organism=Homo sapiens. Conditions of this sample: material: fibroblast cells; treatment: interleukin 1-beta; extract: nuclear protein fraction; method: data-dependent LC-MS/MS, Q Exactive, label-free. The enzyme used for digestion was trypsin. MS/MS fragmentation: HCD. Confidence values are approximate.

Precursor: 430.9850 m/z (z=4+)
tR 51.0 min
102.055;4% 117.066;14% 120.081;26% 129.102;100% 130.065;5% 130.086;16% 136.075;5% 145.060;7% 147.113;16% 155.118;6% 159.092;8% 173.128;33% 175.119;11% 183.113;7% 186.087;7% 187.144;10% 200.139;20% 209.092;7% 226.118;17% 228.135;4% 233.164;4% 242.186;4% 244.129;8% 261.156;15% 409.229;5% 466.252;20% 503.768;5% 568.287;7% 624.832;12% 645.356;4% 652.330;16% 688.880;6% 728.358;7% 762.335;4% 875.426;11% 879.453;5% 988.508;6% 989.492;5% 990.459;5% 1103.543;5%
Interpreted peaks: 129.102 (y1-H2O), 120.081 (immonium F), 147.113 (y1), 130.086 (y1-NH3), 261.156 (y2), 117.066 (a2), 624.832 (y10^2), 244.129 (y2-NH3), 145.060 (b2), 568.287 (y9^2), 688.880 (y11^2), 503.768 (y8^2), 102.055 (immonium E), 228.135 (b5-H2O^2)
Peptide call: GSSLKIEERAEFLNK
P(correct): 99%
Calculated mass: 1719.9155 Da
Intensity explained: 50%
Protein match: Caldesmon (CALD1, Q05682)
Protein positions: 641-655
Organism: Homo sapiens